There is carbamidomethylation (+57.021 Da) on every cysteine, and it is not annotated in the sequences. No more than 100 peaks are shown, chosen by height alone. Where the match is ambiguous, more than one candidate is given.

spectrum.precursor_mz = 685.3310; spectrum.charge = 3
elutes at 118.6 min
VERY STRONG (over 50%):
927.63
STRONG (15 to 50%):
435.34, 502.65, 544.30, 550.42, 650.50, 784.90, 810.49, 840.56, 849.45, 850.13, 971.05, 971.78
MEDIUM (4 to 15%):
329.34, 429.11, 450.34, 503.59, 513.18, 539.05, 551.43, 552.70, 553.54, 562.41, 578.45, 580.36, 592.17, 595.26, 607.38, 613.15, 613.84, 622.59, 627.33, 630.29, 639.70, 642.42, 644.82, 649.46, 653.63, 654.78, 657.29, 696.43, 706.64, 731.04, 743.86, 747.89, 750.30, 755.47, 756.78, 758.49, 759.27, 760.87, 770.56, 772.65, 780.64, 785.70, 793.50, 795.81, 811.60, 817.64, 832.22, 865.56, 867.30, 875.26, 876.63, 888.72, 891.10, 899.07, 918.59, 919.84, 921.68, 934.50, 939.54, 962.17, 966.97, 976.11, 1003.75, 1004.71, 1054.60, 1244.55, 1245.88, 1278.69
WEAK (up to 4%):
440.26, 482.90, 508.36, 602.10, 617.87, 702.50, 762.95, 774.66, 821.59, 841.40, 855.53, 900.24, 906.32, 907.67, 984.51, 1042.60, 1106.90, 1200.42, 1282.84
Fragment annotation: 435.34 (y3); 550.42 (y4); 810.49 (y6); 939.54 (y7); 1054.60 (y8); 784.90 (y13++); 849.45 (y14++); 927.63 (y16++); 971.05 (y17++); 772.65 (b8); 793.50 (y6-NH3); 840.56 (y14-H2O++); 918.59 (y16-H2O++); 755.47 (b8-NH3); 551.43 (y4 isotope); 811.60 (y6 isotope)
Top hit: ISGVEGTKLDDEFLDMER, 99%
Molecular formula: C87H140N22O33S; Calculated monoisotopic mass: 2052.9674 Da; Mass error: +1.8 ppm; Cleavages seen: 10 of 17; From protein: SH3 domain containing GRB2 like 3, endophilin A3 (SH3GL3, A0AAA9SU57); Neutral mass: 2052.971 Da; Residues the ladder does not order: G3-V4, G6-K8, L9-D10, F13-L14, M16-R18

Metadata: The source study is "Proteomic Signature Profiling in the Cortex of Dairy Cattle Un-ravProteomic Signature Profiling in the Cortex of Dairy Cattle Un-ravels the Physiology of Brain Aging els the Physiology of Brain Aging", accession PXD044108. The sample analysed here came from Bos taurus. The sample: material: brain cortex; health: healthy; treatment: adult (7-12 years). Protease used: trypsin. The instrument in this experiment was LTQ Orbitrap; ions were fragmented by CID. Low-resolution MS/MS; allow 0.5 m/z on fragment masses.